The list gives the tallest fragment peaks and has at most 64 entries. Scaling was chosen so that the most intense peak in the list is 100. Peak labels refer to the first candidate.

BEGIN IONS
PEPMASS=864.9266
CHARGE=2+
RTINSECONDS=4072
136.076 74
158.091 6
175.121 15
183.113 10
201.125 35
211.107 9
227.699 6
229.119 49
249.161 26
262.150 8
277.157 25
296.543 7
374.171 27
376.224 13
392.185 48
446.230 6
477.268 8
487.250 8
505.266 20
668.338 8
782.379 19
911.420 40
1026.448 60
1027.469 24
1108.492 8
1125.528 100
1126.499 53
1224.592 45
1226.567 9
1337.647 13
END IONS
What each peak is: 136.076 [immonium Y], 158.091 [y1-NH3], 175.121 [y1], 201.125 [a2], 211.107 [b2-H2O], 229.119 [b2], 249.161 [int YL-CO], 262.150 [y2], 277.157 [int YL], 374.171 [b3-H2O], 376.224 [int VYL], 392.185 [b3], 477.268 [a4], 487.250 [b4-H2O], 505.266 [b4], 668.338 [y6], 782.379 [y7], 911.420 [y8], 1026.448 [y9], 1108.492 [y10-NH3], 1125.528 [y10], 1224.592 [y11], 1337.647 [y12]
Peptide call: EVYLVVDENSTFASR
Probability: 0.99
Next best: -
Cleavages seen: 10 of 14 | Neutral mass: 1727.839 Da

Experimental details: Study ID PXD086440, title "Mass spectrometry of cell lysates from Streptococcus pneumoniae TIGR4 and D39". The study covers Streptococcus pneumoniae TIGR4 and Streptococcus pneumoniae D39. Recorded for this sample: strain: TIGR4; genotype: wild type; material: cell lysate; extract: size-exclusion fractions 4-5, >10 kDa, SDS-PAGE band. Cleavage enzyme: trypsin. The mass spectrometer used for acquisition was Q Exactive HF.